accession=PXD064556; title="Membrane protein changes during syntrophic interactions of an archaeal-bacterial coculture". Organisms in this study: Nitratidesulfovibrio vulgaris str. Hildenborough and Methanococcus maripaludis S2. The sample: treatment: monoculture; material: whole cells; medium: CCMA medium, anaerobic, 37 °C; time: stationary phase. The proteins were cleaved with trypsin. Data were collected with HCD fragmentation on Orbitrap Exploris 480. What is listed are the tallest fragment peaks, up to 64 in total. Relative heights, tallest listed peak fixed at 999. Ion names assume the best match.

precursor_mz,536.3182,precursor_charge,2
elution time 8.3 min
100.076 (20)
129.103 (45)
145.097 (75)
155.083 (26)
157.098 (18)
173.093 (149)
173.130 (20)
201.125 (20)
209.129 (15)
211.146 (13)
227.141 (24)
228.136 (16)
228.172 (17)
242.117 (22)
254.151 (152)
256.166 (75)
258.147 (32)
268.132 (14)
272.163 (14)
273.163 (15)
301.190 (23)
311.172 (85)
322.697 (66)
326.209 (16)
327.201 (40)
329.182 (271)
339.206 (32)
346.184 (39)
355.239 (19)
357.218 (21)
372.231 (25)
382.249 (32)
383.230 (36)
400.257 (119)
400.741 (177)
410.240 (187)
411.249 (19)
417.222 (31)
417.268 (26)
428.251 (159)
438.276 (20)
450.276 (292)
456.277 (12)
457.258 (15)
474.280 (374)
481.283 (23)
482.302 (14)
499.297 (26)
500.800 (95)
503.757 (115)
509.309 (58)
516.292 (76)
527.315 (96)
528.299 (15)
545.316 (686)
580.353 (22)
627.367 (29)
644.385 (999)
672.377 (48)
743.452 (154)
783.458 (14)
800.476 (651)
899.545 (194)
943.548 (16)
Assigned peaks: 129.10 y1-H2O, 145.10 a2, 155.08 b2-H2O, 157.10 int. VG, 173.09 b2, 173.13 int. TV-CO, 201.13 int. TV, 228.14 int. VAG, 254.15 b3-H2O, 256.17 int. VGV, 258.15 int. TVG, 272.16 b3, 273.16 y6^2, 301.19 a4, 311.17 b4-H2O, 322.70 y7^2, 327.20 int. GVVA, 329.18 b4, 372.23 y8^2, 400.26 a5, 400.74 y9^2, 410.24 b5-H2O, 428.25 b5, 450.28 y10^2, 474.28 y5, 500.80 y11^2, 509.31 b6-H2O, 527.32 b6, 545.32 y6, 644.39 y7, 743.45 y8, 800.48 y9, 899.55 y10
Best hit: ATVGVVAGGGRK (prob. 0.99)
PTMs: none | Molecular formula: C45H82N16O14 | Precursor mass error: +2.1 ppm | Backbone bonds with an ion: 7 of 11 | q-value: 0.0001 | Protein match: Large ribosomal subunit protein uL2 (rpl2, Q6LX08) | Location: 158-169 | Taxon: Methanococcus maripaludis | Precursor neutral mass: 1070.622 Da | Order taken from the database: G8-K12